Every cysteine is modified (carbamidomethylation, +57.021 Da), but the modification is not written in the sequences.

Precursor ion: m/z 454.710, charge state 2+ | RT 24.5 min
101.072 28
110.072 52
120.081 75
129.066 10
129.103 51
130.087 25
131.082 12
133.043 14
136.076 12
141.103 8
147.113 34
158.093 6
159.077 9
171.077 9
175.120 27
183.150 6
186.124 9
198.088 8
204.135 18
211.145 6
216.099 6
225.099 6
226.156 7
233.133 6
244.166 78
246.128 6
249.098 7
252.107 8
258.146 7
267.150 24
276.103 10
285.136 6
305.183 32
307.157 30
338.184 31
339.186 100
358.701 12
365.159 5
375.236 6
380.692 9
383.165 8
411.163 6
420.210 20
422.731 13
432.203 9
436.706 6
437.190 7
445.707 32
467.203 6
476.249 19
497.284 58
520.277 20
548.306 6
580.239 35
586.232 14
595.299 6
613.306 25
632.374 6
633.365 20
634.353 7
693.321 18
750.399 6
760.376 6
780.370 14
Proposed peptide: QSLCDTGK
Match confidence: 0.99
PTMs: only the fixed ones; Elemental formula: C35H61N11O15S; Calculated mass: 907.4069 Da; Backbone bonds with an ion: 6 of 7; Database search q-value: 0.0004; Protein: General transcription factor IIIC subunit 4 (LOC121111906, A0A1D5P6B3); Protein's organism: Gallus gallus; Neutral mass: 907.405 Da
Annotated peaks: 101.072 [a1], 129.103 [y1-H2O], 130.087 [y1-NH3], 133.043 [immonium C(cam)], 147.113 [y1], 186.124 [y2-H2O], 198.088 [b2-H2O], 204.135 [y2], 216.099 [b2], 305.183 [y3], 420.210 [y4], 445.707 [parent-H2O(2+)], 580.239 [y5], 586.232 [b5-H2O], 693.321 [y6]

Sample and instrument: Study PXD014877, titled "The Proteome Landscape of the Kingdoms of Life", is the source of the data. Recorded for this sample: organism: Gallus gallus; fraction: high-pH fraction 7. Proteins were proteolysed with trypsin. The measurements used Q Exactive as the mass spectrometer and HCD for fragmentation.